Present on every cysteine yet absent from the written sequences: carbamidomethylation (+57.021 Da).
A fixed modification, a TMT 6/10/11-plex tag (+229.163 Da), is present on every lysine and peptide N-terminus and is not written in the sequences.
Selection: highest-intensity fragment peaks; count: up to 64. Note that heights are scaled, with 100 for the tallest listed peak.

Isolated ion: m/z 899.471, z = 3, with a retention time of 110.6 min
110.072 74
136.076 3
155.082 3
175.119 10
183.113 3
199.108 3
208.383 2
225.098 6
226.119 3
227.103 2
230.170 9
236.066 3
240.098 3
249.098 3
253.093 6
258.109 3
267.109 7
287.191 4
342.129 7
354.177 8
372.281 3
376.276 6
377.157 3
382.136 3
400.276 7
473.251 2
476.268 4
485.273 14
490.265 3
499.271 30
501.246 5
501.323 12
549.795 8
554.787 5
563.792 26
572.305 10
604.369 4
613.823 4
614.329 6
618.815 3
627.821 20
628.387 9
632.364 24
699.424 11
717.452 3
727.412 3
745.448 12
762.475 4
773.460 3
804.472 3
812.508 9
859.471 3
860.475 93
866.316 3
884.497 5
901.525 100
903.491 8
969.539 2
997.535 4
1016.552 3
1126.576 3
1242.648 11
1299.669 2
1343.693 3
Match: GLTMLDHEQVTPEDPGAQFLIR
Confidence in the match: 99%
Modifications: only the fixed ones | Intensity explained: 82% | Cleavages seen: 15 of 21 | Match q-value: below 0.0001 | Protein: SUMO-activating enzyme subunit 1 (SAE1, Q9UBE0) | Protein positions: 62-83 | Organism: Homo sapiens | Measured neutral mass: 2695.391 Da | Order taken from the database: P12-E13, G16-I21
Peak assignments: 901.525 -> y8, 860.475 -> b6, 110.072 -> imm(H), 499.271 -> b7++, 563.792 -> b8++, 632.364 -> b4, 627.821 -> b9++, 745.448 -> b5, 501.323 -> b3, 1242.648 -> y11, 175.119 -> y1, 230.170 -> whole tag, 354.177 -> int(PGAQ), 400.276 -> b2, 342.129 -> int(PED), 267.109 -> int(HE), 225.098 -> int(DH-CO), 614.329 -> int(PGAQFL), 253.093 -> int(DH), 501.246 -> int(PGAQF), 554.787 -> b8-H2O++, 884.497 -> y8-NH3, 997.535 -> b7, 287.191 -> b1, 604.369 -> a4, 618.815 -> b9-H2O++, 199.108 -> int(TP), 490.265 -> b7-H2O++, 717.452 -> a5, 1343.693 -> y12, 249.098 -> int(HE-H2O), 372.281 -> a2, 382.136 -> int(DHE), 1016.552 -> y9, 1126.576 -> b8, 226.119 -> int(PGA), 258.109 -> int(EQ), 240.098 -> int(EQ-H2O), 155.082 -> int(PG), 804.472 -> y7, 969.539 -> a7, 227.103 -> int(PE)

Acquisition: Species: Homo sapiens. Digestion was done with trypsin. MS instrument: Q Exactive HF | fragmentation: HCD.